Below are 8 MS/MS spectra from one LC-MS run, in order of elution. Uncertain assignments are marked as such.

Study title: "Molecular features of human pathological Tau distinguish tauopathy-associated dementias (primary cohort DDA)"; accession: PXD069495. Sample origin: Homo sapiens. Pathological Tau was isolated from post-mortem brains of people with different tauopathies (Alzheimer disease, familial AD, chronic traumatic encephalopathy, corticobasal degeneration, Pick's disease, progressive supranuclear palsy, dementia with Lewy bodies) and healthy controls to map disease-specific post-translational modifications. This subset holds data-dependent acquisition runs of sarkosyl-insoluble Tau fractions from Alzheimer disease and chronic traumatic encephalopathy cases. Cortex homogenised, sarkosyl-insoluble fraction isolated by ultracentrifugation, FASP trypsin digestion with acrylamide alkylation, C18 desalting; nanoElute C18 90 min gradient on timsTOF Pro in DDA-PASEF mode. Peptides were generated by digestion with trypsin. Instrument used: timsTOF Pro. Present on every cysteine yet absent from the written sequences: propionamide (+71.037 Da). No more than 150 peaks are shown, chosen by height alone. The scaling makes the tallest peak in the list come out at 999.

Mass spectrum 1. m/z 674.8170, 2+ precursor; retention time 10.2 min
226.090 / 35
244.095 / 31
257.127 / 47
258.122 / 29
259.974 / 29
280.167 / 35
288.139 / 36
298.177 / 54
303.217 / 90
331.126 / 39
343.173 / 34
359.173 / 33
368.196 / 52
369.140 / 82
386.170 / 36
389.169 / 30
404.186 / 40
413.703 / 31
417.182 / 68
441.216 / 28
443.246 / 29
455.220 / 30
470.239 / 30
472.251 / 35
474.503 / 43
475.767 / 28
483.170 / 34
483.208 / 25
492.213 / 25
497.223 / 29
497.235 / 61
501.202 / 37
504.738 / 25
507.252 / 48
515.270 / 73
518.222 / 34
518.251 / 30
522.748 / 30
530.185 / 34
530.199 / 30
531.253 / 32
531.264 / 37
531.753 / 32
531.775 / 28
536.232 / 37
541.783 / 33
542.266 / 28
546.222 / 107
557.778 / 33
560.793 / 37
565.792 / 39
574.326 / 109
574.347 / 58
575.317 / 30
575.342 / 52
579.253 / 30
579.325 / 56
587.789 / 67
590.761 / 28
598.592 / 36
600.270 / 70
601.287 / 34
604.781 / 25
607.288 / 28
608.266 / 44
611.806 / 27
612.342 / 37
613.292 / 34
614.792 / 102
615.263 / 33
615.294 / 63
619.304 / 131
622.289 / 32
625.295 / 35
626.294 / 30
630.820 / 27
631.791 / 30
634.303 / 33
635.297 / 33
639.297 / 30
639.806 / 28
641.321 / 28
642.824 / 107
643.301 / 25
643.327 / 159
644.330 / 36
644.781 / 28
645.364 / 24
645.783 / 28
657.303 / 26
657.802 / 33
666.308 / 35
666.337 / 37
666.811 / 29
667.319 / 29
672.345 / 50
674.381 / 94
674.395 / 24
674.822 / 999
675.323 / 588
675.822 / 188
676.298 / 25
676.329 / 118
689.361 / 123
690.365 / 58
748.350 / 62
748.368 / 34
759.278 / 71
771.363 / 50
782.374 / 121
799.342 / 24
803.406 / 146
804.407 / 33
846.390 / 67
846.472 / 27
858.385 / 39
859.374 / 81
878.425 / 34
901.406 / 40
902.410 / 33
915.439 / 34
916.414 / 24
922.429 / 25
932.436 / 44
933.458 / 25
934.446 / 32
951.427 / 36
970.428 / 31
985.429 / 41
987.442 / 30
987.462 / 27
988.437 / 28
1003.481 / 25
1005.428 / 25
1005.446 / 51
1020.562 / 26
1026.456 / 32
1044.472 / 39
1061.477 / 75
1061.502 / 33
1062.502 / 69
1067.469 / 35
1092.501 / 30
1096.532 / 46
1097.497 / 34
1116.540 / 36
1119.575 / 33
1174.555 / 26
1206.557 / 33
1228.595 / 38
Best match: CLEENN(deam)GVDKR - 60%; alternatively CIEENN(deam)GVDKR - 25%
Peaks accounted for for the leading candidate: b2+ 288.139, y2+ 303.217, internal NN(deam)GV 386.170, b3+ 417.182, y9++ 531.253, y9++ M+1 531.753, b4+ 546.222, y5+ 574.326, b10-NH3++ 579.253, y10++ 587.789, p-NH3++ 666.308, p-NH3++ M+1 666.811, p-NH3++ M+2 667.319, y6-NH3+ 672.345, y6+ 689.361, y6+ M+1 690.365, y7+ 803.406, y7+ M+1 804.407, y8+ 932.436, y9-NH3+ 1044.472, y9+ 1061.477, y10+ 1174.555

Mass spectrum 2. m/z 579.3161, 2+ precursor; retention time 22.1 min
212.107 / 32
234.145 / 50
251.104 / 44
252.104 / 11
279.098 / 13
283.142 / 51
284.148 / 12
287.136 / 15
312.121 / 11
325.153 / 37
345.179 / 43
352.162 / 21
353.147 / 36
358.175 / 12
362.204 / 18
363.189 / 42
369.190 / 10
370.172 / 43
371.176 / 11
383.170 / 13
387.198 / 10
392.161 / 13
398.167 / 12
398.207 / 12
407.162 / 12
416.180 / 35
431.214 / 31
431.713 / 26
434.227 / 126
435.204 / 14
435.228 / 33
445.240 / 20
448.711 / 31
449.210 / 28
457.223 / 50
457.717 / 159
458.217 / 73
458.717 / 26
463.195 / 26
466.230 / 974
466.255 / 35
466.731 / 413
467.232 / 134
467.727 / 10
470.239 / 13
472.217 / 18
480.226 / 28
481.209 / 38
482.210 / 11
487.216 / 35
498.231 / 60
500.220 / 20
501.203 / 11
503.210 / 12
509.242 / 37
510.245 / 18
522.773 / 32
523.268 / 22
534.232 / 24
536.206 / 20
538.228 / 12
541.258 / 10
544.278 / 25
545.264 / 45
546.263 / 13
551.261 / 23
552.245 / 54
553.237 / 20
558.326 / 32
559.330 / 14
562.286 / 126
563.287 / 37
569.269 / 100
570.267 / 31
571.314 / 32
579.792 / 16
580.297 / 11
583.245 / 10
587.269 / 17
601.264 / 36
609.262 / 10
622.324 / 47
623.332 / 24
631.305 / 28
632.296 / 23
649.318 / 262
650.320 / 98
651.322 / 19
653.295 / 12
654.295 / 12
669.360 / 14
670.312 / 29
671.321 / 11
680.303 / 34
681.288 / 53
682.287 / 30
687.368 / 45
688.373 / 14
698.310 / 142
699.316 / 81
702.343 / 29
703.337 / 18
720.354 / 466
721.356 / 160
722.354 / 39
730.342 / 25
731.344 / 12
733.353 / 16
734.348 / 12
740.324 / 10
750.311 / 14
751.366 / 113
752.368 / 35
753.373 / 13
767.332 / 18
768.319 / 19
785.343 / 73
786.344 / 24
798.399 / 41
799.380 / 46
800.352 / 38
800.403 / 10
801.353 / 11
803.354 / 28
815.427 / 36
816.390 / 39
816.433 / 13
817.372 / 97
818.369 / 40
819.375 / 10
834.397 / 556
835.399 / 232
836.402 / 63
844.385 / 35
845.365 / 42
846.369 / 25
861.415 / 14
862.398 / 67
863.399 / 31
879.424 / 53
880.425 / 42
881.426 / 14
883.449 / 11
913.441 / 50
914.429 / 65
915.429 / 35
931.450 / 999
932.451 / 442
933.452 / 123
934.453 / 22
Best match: LIPNASQAESK - 99%
Modifications: none; Precursor error: +7.6 ppm; Protein's organism: Homo sapiens
Peaks accounted for: y2+ 234.145, internal PNA 283.142, internal PNA M+1 284.148, internal ASQ 287.136, y3-H2O+ 345.179, internal ASQA 358.175, y3+ 363.189, internal PNAS 370.172, internal PNAS M+1 371.176, internal SQAE 416.180, y4+ 434.227, y4+ M+1 435.228, y9-H2O++ 457.223, y9-NH3++ 457.717, y9-NH3++ M+1 458.217, y9-NH3++ M+2 458.717, y9++ 466.230, y9++ M+1 466.731, y9++ M+2 467.232, internal PNASQ 498.231, y10++ 522.773, y5-H2O+ 544.278, y5-NH3+ 545.264, y5-NH3+ M+1 546.263, y5+ 562.286, y5+ M+1 563.287, internal PNASQA 569.269, y6-H2O+ 631.305, y6-NH3+ 632.296, y6+ 649.318, y6+ M+1 650.320, y6+ M+2 651.322, y7-H2O+ 702.343, y7+ 720.354, y7+ M+1 721.356, y7+ M+2 722.354, y8-H2O+ 816.390, y8-NH3+ 817.372, y8-NH3+ M+1 818.369, y8-NH3+ M+2 819.375, y8+ 834.397, y8+ M+1 835.399, y8+ M+2 836.402, y9-H2O+ 913.441, y9-NH3+ 914.429, y9-NH3+ M+1 915.429, y9+ 931.450, y9+ M+1 932.451, y9+ M+2 933.452, y9+ M+3 934.453

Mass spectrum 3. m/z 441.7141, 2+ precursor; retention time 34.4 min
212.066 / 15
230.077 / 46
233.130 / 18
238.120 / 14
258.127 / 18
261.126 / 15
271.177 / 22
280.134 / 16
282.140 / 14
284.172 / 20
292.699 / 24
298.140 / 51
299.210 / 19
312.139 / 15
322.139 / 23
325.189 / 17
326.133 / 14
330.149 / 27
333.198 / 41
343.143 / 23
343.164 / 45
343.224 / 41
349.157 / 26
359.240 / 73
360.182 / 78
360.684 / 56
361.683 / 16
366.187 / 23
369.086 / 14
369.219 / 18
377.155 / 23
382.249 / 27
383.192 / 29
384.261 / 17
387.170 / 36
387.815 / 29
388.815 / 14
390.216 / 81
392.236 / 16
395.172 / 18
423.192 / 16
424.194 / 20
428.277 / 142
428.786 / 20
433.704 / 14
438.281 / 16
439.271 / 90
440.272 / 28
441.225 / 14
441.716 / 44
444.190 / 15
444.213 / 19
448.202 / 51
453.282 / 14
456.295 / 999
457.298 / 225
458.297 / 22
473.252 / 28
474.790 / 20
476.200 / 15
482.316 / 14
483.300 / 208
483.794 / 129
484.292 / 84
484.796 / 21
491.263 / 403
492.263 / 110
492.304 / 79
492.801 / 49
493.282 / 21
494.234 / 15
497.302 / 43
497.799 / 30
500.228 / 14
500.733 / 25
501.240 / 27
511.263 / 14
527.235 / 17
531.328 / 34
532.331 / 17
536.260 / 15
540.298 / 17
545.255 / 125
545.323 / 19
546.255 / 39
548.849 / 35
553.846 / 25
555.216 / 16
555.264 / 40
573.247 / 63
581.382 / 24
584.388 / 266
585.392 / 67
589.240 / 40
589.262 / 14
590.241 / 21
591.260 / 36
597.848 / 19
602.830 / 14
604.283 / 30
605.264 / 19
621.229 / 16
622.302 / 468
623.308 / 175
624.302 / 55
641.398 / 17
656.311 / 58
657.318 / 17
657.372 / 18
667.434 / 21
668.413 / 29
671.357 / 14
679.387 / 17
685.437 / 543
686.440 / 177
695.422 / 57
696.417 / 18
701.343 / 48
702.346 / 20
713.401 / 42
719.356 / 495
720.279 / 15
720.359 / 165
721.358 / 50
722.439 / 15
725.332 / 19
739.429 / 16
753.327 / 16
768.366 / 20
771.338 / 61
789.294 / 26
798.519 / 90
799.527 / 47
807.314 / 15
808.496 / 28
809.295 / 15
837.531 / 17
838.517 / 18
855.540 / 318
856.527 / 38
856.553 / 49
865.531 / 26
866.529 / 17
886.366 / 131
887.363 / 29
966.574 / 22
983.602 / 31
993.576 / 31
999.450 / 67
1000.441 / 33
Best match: YPMTGWK - 99%
Modifications: none; Precursor error: +3.5 ppm; Protein's organism: Homo sapiens
Peaks accounted for: a2+ 233.130, b2+ 261.126, internal PMT-H2O 312.139, internal PMT 330.149, y6++ 360.182, y6++ M+1 360.684, internal PMTG 387.170, y3+ 390.216, p++ 441.716, y4-H2O+ 473.252, internal MTGW 476.200, y4+ 491.263, y4+ M+1 492.263, internal PMTGW 573.247, y5+ 622.302, y5+ M+1 623.308, y6-H2O+ 701.343, y6-H2O+ M+1 702.346, y6+ 719.356, y6+ M+1 720.359, y6+ M+2 721.358

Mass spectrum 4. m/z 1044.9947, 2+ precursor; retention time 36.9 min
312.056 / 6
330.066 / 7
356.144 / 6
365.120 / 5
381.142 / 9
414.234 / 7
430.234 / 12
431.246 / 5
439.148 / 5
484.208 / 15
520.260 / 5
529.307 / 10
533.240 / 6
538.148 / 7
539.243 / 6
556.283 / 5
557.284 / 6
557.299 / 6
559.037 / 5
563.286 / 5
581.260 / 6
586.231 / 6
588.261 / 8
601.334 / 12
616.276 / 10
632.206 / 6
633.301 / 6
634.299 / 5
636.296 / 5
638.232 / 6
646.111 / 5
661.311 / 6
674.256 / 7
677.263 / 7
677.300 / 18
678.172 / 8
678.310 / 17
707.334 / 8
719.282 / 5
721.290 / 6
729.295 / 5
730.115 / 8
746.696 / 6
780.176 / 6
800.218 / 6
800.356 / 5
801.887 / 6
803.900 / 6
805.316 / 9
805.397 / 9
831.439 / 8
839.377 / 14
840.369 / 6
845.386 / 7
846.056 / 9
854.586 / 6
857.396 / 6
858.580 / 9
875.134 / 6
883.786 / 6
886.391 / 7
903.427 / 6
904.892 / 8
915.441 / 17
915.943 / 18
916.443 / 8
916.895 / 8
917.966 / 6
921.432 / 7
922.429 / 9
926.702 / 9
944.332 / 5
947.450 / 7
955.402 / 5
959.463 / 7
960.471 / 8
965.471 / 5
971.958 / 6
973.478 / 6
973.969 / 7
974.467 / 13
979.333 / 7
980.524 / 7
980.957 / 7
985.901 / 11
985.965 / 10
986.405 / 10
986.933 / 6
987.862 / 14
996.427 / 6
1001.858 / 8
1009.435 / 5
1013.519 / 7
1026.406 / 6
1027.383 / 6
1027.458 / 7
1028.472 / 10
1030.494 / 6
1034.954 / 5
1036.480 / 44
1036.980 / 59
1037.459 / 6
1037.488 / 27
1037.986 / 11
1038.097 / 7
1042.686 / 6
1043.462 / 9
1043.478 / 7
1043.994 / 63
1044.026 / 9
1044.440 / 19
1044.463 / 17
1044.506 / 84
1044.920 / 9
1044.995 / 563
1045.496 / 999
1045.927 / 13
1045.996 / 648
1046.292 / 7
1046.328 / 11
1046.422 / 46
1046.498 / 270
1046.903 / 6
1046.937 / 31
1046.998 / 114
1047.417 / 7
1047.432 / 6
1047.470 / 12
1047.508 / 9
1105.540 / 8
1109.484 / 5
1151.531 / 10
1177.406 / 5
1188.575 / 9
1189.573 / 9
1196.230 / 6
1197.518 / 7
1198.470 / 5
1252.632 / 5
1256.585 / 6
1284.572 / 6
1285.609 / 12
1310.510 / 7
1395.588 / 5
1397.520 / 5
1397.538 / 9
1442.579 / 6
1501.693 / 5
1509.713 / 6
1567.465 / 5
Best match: GAEPETGSAVSAAQCQVGPTR with an M+2 precursor - 60%; alternatively anything else - 40%
Peaks accounted for: y4+ 430.234, b5+ 484.208, y5+ 529.307, b8+ 729.295, b9+ 800.356, y18++ 915.441, y18++ M+1 915.943, y18++ M+2 916.443, y8+ 959.463, y8+ M+1 960.471, y9+ 1030.494, p++ 1043.994, y11+ 1188.575, y11+ M+1 1189.573, b14+ 1256.585

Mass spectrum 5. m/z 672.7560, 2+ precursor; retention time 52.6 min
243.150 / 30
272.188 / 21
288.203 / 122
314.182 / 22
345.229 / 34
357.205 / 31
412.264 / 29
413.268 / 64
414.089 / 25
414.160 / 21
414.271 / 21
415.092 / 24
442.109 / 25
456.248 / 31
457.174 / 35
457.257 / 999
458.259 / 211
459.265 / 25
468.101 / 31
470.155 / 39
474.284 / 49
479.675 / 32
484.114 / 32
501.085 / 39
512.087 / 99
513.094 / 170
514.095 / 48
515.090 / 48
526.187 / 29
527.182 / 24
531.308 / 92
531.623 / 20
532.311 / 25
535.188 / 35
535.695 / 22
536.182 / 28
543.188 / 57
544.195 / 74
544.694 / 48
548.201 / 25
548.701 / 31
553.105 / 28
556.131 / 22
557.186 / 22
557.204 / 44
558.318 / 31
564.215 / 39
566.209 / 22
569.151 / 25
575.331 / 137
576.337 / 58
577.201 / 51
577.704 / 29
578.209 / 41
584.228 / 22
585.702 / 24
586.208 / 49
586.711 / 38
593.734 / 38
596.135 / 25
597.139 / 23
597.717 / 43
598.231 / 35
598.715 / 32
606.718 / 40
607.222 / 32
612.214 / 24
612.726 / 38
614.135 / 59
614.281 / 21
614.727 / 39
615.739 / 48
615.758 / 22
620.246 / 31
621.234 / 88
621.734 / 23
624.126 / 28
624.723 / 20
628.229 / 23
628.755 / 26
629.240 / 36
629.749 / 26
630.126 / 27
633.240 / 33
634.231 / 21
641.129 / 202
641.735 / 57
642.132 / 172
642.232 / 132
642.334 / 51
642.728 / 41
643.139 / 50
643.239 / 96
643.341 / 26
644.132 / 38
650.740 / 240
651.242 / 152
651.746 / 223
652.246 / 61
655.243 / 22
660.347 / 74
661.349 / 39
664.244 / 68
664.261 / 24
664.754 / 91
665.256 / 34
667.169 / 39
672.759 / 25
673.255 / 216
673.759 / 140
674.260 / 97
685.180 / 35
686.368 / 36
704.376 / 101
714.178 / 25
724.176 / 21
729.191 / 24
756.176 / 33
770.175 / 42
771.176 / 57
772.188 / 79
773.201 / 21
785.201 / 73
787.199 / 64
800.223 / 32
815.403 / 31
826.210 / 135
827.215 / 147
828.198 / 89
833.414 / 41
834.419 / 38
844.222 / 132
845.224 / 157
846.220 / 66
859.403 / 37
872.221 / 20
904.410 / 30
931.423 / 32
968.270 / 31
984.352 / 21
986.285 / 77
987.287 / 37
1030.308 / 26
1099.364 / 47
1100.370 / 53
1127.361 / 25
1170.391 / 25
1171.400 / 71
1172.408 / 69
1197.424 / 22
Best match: DVEDEETWIR + an iron(III) ion in place of three protons (+52.911 Da) (site open) - 90%
Protein's organism: Homo sapiens
Peaks accounted for: y2+ 288.203, y3-NH3+ 457.257, y3-NH3+ M+1 458.259, y3-NH3+ M+2 459.265, y3+ 474.284, b4+ 512.087, y4+ 575.331, y4+ M+1 576.337, b5+ 641.129, b5+ M+1 642.132, p-NH3++ 664.244, y5-H2O+ 686.368, y5+ 704.376, b6+ 770.175, y6-H2O+ 815.403, y6+ 833.414, y6+ M+1 834.419, y7-NH3+ 931.423, b9+ 1170.391

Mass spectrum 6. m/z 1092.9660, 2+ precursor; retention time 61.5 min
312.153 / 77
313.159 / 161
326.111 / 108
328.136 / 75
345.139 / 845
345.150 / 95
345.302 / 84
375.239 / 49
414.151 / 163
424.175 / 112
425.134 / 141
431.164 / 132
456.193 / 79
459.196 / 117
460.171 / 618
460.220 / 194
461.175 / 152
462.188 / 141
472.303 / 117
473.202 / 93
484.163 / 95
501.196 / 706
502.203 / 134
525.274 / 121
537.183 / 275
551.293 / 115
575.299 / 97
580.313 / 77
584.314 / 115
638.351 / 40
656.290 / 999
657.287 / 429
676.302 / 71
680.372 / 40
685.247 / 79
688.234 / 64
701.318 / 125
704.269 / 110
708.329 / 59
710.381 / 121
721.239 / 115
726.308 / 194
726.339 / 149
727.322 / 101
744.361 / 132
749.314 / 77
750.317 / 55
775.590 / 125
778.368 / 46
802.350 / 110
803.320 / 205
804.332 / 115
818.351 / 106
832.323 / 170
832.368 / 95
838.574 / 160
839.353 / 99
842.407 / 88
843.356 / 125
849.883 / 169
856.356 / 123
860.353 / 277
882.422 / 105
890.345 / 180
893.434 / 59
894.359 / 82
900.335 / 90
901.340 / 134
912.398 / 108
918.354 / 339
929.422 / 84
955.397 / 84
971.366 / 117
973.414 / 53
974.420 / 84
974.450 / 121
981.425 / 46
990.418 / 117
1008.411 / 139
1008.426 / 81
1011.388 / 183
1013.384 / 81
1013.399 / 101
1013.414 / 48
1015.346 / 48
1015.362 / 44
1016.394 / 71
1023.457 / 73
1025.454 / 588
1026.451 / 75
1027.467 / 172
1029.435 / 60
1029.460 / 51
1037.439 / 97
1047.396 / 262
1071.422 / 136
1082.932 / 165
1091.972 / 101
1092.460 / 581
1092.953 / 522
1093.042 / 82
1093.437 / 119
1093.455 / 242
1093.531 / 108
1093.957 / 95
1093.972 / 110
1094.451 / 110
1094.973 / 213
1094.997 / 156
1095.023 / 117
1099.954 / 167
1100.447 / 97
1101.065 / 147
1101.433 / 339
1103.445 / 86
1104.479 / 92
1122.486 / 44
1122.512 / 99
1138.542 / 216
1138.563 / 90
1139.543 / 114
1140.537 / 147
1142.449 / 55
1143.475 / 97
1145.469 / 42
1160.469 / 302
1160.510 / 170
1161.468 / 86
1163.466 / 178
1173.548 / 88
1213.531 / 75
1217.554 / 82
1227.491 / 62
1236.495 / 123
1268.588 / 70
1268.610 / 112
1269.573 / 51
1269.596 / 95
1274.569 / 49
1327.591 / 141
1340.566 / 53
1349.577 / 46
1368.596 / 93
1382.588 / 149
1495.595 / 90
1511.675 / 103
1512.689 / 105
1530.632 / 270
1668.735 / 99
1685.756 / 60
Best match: NEEGAPQEGILEDM(ox)PVDPDN - 90%
Modifications: oxidation on M14; Precursor error: +0.4 ppm; Protein's organism: Homo sapiens
Peaks accounted for: internal PVD 312.153, y3+ 345.139, y4+ 460.171, y4+ M+1 461.175, a5+ 473.202, b5-NH3+ 484.163, b5+ 501.196, b5+ M+1 502.203, internal PQEGIL 638.351, y6+ 656.290, b7+ 726.308, y7+ 803.320, b9-H2O+ 894.359, y8-H2O+ 900.335, y8-NH3+ 901.340, y8+ 918.354, b10-NH3+ 1008.426, b10+ 1025.454, b10+ M+1 1026.451, y9+ 1047.396, b11+ 1138.542, b11+ M+1 1139.543, b11+ M+2 1140.537, y10+ 1160.469, y10+ M+1 1161.468

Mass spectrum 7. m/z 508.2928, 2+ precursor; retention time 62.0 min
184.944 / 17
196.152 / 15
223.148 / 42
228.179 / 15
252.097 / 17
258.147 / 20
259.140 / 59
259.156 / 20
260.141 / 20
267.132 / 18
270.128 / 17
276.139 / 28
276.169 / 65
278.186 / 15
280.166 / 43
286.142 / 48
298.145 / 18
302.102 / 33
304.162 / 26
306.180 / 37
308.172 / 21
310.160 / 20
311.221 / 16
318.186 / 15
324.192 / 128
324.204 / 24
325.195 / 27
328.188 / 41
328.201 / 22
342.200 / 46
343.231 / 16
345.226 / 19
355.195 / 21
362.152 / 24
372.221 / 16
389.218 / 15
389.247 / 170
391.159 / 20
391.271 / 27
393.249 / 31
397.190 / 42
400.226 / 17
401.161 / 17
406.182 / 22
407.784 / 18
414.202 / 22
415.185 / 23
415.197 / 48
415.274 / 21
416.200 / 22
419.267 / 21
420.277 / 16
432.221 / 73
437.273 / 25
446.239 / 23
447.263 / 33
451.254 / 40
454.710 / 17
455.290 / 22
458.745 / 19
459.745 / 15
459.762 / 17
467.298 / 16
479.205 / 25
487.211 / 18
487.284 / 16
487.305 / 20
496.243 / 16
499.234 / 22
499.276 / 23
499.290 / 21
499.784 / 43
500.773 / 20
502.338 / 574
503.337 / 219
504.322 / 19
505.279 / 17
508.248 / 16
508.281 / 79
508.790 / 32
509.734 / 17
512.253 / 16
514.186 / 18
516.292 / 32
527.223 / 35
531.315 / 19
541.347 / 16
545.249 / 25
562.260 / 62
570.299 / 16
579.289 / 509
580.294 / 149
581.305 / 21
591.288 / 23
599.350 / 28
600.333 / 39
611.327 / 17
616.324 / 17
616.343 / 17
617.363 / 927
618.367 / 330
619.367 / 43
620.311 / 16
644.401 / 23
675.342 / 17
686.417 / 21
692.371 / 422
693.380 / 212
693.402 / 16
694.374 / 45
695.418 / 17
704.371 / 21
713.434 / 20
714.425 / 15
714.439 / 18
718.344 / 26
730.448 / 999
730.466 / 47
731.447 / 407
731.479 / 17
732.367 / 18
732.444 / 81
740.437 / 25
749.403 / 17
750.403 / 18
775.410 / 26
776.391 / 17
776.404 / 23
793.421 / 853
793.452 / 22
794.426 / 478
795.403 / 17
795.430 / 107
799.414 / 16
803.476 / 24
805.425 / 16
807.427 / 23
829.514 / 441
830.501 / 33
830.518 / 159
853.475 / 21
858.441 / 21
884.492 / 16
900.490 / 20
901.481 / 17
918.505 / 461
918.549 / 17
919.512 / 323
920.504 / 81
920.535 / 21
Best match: GEVLDILTR - 99%
Modifications: none; Precursor error: +0.1 ppm; Protein's organism: Homo sapiens
Peaks accounted for: a3+ 258.147, y2-NH3+ 259.140, y2-NH3+ M+1 260.141, y2+ 276.169, b3+ 286.142, internal VLD 328.188, y3-NH3+ 372.221, y3+ 389.247, internal LDIL 455.290, b5-H2O+ 496.243, p-H2O++ 499.290, p-NH3++ 499.784, y4+ 502.338, y4+ M+1 503.337, y5-H2O+ 599.350, y5-NH3+ 600.333, y5+ 617.363, y5+ M+1 618.367, y5+ M+2 619.367, y6-NH3+ 713.434, y6-NH3+ M+1 714.439, y6+ 730.448, y6+ M+1 731.447, y6+ M+2 732.444, y7+ 829.514, y7+ M+1 830.518

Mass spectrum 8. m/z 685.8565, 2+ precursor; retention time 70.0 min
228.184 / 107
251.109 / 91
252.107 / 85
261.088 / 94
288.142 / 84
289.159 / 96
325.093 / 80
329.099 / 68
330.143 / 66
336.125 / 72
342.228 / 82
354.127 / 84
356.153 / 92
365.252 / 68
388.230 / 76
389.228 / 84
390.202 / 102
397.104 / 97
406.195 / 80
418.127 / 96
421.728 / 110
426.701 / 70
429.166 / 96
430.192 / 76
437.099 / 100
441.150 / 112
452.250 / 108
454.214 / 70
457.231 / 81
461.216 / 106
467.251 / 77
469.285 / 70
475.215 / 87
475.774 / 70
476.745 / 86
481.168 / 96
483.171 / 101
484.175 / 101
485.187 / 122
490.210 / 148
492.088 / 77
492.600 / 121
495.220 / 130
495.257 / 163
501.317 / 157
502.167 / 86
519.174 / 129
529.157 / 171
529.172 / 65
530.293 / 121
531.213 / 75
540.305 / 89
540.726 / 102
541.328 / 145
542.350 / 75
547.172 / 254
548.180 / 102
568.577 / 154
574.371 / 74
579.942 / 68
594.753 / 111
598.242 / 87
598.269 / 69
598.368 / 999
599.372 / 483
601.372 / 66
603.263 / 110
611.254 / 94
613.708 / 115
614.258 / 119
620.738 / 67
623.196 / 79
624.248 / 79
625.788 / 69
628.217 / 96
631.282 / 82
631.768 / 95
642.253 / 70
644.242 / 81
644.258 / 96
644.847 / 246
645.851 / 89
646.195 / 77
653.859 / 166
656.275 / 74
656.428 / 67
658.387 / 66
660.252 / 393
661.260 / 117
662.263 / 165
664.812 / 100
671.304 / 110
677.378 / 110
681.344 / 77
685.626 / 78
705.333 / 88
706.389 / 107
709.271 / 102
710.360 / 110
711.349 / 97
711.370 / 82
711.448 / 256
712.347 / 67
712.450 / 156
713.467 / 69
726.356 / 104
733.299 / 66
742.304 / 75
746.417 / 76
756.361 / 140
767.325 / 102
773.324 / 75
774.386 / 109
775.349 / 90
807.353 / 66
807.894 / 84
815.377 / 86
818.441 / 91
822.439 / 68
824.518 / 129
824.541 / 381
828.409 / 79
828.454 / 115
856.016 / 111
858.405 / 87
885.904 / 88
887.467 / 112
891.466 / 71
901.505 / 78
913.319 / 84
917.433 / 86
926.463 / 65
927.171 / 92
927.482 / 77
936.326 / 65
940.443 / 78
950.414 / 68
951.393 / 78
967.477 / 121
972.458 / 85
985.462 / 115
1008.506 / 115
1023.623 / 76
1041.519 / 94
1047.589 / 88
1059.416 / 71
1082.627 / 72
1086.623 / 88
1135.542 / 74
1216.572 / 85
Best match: (fo)-EMEELIPLVNR - 85%; alternatively anything else - 15%
Modifications: formylation on the N-terminus; Precursor error: +5.3 ppm; Protein's organism: Homo sapiens
Peaks accounted for: a2+ 261.088, y2+ 289.159, y3+ 388.230, b3+ 418.127, y4+ 501.317, a4+ 519.174, b4-H2O+ 529.157, b4+ 547.172, b4+ M+1 548.180, y5+ 598.368, y5+ M+1 599.372, b5-H2O+ 642.253, b5+ 660.252, b5+ M+1 661.260, y6+ 711.448, y6+ M+1 712.450, b6+ 773.324, y7+ 824.541, y9+ 1082.627